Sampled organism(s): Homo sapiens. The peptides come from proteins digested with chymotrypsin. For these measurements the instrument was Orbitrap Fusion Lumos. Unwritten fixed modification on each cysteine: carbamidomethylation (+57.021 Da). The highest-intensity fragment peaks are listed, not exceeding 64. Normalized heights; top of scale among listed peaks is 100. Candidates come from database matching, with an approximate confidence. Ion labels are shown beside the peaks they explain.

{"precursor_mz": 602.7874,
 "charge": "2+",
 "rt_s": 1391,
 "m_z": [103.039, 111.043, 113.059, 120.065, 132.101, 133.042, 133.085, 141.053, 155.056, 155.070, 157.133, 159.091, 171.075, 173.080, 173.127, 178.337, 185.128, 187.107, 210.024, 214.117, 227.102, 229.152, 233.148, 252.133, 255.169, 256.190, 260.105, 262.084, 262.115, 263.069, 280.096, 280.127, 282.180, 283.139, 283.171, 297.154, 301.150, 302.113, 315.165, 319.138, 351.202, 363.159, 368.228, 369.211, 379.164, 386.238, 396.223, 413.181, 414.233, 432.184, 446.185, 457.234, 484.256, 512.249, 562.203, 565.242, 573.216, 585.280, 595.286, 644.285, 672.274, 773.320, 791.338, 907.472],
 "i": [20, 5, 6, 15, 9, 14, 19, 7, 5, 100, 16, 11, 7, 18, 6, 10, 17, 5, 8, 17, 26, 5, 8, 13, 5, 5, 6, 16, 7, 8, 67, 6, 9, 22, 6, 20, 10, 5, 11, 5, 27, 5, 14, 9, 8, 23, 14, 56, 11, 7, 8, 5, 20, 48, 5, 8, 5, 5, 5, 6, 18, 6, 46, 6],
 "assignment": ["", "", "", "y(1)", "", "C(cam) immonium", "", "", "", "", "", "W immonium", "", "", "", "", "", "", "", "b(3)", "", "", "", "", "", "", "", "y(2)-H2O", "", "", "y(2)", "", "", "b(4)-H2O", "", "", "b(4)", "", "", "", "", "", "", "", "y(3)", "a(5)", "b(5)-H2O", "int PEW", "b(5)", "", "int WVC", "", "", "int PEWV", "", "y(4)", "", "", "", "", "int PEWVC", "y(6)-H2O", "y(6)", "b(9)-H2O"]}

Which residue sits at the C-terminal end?
Residue: threonine (T).

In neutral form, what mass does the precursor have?
Taking the proton mass 1.00728 off the m/z and then multiplying by 2 gives 1203.560 Da.

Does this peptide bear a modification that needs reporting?
No, none.

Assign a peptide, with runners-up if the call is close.
1. GGVSLPEWVCT [almost certain, 99%]

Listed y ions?
y1, y2, y3, y4 and y6.